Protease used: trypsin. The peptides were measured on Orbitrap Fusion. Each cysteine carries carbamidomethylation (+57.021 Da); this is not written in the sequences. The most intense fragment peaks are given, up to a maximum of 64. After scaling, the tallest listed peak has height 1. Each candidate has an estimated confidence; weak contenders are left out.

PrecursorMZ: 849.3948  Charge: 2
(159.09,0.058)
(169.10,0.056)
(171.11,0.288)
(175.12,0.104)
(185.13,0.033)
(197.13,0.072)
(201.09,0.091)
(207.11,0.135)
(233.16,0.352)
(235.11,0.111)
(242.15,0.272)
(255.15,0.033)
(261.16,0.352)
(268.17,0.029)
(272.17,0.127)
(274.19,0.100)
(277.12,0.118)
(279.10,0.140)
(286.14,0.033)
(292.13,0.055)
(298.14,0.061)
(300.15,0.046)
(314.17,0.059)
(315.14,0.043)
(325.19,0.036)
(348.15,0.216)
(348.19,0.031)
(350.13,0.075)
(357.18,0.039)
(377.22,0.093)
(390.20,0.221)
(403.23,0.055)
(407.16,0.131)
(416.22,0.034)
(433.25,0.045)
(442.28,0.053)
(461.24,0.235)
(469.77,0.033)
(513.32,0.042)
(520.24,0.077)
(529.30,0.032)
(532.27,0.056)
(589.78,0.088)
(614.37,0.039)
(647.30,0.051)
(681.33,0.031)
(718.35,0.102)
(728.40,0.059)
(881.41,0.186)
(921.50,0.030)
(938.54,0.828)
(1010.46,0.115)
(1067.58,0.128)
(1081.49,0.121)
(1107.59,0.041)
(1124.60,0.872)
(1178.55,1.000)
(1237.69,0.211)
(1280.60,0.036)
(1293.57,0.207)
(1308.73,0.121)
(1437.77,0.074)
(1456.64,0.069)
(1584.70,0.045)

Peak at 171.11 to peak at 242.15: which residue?
The residue matching the gap of 71.04 is alanine (A), residue mass 71.04.

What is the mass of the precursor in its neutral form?
1696.775 Da [(m/z − 1.00728) × 2].

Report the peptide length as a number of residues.
The peptide is 14 residues long.

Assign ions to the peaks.
159.09 -> imm. W | 171.11 -> b2 | 175.12 -> y1 | 242.15 -> b3 | 274.19 -> y2 | 292.13 -> int(GAY) | 350.13 -> int(AYD) | 403.23 -> y3 | 407.16 -> int(GAYD) | 520.24 -> b5 | 532.27 -> y4 | 589.78 -> y9 2+ | 647.30 -> y10 2+ | 718.35 -> y5 | 881.41 -> y6 | 1010.46 -> y7 | 1081.49 -> y8 | 1178.55 -> y9 | 1293.57 -> y10 | 1456.64 -> y11 | 1584.70 -> y13

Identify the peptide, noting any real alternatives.
IGAYDPAEYWEEVR (confidence 99%)
Likely also present: LFEAIGEPLNTAGLPR [z=2] - 261.16 -> b2 | 272.17 -> y2 | 390.20 -> b3 | 442.28 -> y4 | 461.24 -> b4 | 513.32 -> y5 | 728.40 -> y7 | 938.54 -> y9 | 1067.58 -> y10 | 1124.60 -> y11 | 1237.69 -> y12 | 1308.73 -> y13 | 1437.77 -> y14